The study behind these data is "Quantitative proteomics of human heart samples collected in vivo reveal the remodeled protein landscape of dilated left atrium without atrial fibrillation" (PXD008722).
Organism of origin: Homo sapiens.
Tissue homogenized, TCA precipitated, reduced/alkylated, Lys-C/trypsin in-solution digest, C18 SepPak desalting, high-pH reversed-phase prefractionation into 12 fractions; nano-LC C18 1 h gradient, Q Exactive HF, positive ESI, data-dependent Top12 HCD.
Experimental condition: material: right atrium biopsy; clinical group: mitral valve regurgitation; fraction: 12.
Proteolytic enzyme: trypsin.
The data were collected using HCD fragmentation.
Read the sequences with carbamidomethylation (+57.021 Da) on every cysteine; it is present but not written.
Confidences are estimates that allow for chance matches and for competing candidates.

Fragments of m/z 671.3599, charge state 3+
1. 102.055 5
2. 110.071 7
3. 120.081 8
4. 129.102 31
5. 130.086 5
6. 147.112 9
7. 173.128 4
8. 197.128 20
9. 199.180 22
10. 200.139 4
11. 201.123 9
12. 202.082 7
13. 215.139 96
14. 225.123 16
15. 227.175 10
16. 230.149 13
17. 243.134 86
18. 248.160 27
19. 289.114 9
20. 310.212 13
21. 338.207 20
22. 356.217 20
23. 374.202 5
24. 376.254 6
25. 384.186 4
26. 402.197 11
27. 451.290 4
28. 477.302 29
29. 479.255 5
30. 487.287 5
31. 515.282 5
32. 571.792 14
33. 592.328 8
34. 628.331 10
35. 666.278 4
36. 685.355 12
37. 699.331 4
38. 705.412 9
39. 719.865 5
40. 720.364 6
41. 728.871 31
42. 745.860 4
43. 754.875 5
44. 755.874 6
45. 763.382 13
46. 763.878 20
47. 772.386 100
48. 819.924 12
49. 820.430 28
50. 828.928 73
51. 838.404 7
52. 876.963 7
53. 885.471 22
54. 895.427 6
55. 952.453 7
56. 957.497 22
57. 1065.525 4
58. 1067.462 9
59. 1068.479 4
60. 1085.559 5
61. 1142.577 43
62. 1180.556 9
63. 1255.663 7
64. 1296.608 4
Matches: {"ELILSSNIGQHDLDTKTK": "confident, 99%"}
Chemical formula: C86H146N24O31; Calculated mass: 2011.0586 Da; Precursor mass error: -0.4 ppm; Matched intensity: 84%; Bond coverage: 15 of 17; Source protein: Translation initiation factor IF-3, mitochondrial (MTIF3, Q9H2K0); Taxon: Homo sapiens
Fragment annotation: y1 +K 147.11; y2 +T 248.16; y3 +K 376.25; y4 +T 477.30; y5 +D 592.33; y6 +L 705.41; y8 +HD 957.50; y8++ 479.26; y9 +Q 1085.56; y10 +G 1142.58; y10++ 571.79; y11 +I 1255.66; y11++ 628.33; y12++ +N 685.36; y13++ +S 728.87; y14++ +S 772.39; y15++ +L 828.93; y16++ +I 885.47; b2 +EL 243.13; b3 +I 356.22; y1-H2O 129.10; y1-NH3 130.09; y2-H2O 230.15; y13-H2O++ 719.87; y13-NH3++ 720.36; y14-H2O++ 763.38; y14-NH3++ 763.88; y15-H2O++ 819.92; y16-NH3++ 876.96; b2-H2O 225.12; b3-H2O 338.21; b4-H2O 451.29; a1 102.06; a2 215.14; LS-CO internal 173.13; LI-CO internal 199.18; LS internal 201.12; SN internal 202.08; LI internal 227.18; SSN internal 289.11; LSSN internal 402.20; imm. H 110.07